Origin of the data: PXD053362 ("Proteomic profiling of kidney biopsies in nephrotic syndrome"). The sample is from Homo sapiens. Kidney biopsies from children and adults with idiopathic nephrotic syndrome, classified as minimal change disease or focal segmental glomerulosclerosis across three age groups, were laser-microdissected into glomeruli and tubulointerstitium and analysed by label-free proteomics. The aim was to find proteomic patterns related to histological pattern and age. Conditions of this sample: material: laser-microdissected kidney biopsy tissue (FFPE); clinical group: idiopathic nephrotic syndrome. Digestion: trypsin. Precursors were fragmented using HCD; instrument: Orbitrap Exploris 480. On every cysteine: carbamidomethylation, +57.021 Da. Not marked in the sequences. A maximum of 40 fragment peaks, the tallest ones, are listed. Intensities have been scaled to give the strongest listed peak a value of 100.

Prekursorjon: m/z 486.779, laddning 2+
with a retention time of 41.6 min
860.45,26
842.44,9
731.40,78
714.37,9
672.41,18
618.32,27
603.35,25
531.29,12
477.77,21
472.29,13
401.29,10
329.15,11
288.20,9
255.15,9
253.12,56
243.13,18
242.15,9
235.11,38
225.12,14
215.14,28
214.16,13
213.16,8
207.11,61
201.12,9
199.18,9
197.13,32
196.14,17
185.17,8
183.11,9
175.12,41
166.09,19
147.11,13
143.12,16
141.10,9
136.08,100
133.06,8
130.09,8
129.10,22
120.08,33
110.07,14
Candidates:
  QLQSDLLR, probability 0.98
PTMs: none; Calculated monoisotopic mass: 971.5400 Da; Explained intensity: 26%; Bonds covered: 5 of 7; Source protein: Galactose mutarotase (GALM, Q96C23); Measured neutral mass: 971.543 Da; Residues whose order the peaks leave open: Q1-L2, S4-D5
Fragment matches: y6+ = 731.40 | y1+ = 175.12 | y5+ = 603.35 | precursor-H2O++ = 477.77 | b2-NH3+ = 225.12 | a2+ = 214.16 | y3+ = 401.29 | y2+ = 288.20 | b2+ = 242.15 | y6-NH3+ = 714.37